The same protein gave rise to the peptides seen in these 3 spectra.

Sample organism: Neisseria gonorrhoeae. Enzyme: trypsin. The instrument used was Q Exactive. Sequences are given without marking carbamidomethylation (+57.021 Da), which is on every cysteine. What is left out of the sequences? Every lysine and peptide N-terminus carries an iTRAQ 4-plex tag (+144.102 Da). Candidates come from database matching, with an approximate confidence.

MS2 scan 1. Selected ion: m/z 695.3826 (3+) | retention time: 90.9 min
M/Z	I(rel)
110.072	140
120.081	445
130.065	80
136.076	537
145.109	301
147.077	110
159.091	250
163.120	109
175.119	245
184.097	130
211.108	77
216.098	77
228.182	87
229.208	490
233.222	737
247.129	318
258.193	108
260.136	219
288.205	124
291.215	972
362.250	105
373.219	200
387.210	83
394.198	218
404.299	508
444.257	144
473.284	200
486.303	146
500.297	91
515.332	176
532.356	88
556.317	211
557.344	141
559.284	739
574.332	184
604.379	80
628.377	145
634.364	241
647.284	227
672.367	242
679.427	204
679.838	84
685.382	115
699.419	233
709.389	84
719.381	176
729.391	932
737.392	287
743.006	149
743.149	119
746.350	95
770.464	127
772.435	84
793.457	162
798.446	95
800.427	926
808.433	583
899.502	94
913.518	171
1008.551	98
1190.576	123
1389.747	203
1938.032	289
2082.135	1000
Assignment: DIADLGALYSQNFQLK (99%)
Peaks accounted for: y1 at 291.215; b6 at 729.391; b7 at 800.427; b4 at 559.284; imm Y at 136.076; y2 at 404.299; imm F at 120.081; whole tag at 145.109; b5 at 672.367; b1 at 260.136; y4 at 679.427; b2 at 373.219; y3-NH3 at 515.332; b8 at 913.518; b3 at 444.257; y7 at 1008.551; y3 at 532.356; a7 at 772.435; internal SQ at 216.098

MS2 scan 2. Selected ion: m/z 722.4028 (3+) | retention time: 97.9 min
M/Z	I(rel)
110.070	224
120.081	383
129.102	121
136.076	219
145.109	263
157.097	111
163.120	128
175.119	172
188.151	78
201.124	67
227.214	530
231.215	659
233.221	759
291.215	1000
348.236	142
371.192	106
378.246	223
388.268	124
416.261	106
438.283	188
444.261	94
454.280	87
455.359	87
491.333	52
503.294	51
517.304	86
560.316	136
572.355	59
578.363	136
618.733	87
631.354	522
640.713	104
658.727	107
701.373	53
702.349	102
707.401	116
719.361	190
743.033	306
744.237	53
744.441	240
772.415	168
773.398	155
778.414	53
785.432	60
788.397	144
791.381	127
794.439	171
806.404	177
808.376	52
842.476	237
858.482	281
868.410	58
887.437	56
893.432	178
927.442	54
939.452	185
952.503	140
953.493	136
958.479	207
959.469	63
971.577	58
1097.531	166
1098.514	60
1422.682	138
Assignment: AISSGALNLELSASESLSK (99%)
Peaks accounted for: y1 at 291.215; b6 at 631.354; b8 at 858.482; whole tag at 145.109; b7 at 744.441; y2 at 378.246; y6 at 794.439; y8 at 952.503; b5 at 560.316; y4 at 578.363; a3 at 388.268; y5 at 707.401; b3 at 416.261; a1 at 188.151; b9 at 971.577; y3 at 491.333; b4 at 503.294

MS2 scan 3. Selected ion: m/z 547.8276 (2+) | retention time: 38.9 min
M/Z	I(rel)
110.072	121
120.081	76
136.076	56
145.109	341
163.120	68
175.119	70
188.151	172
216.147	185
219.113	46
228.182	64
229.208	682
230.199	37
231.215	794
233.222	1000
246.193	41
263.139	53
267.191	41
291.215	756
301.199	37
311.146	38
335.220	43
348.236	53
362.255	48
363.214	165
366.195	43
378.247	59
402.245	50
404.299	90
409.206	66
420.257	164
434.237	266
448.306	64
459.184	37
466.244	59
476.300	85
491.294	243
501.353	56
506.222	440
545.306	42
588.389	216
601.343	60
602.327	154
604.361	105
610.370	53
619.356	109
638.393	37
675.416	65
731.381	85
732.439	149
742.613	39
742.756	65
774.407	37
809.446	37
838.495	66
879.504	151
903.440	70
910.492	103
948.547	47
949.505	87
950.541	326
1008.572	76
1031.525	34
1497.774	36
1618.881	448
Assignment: AFLQAEK (99%)
Peaks accounted for: y1 at 291.215; whole tag at 145.109; y3 at 491.294; b1 at 216.147; a1 at 188.151; b2 at 363.214; y2 at 420.257; y4-NH3 at 602.327; y6 at 879.504; y5 at 732.439; y4 at 619.356; b4 at 604.361; b3 at 476.300; imm F at 120.081; a3 at 448.306; y4-H2O at 601.343; y2-H2O at 402.245; a2 at 335.220

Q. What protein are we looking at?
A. Type IV pilus biogenesis and competence protein PilQ (pilQ, Q5FAD2).

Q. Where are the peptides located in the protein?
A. AFLQAEK (381-387), DIADLGALYSQNFQLK (388-403), AISSGALNLELSASESLSK (542-560).

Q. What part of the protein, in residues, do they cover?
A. 6%, that is 42 of 723 residues.